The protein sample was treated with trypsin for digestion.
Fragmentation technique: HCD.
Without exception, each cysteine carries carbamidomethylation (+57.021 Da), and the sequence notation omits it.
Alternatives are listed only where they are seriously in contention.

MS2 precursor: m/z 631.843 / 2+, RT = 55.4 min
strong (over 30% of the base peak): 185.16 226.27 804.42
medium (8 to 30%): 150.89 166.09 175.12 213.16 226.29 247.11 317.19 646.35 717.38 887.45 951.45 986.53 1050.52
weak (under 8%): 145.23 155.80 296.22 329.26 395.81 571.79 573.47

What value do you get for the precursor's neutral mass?
M = (m/z − 1.00728) × 2 = 1261.671 Da.

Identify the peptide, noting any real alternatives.
LVVM(ox)SATLDAAR, probability 0.99

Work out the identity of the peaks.
175.12 y1
317.19 y3
646.35 y6
717.38 y7
804.42 y8
951.45 y9
1050.52 y10
213.16 b2
887.45 y9-CH4SO
986.53 y10-CH4SO
185.16 a2
247.11 int. VM(ox)

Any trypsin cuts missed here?
The peptide contains none.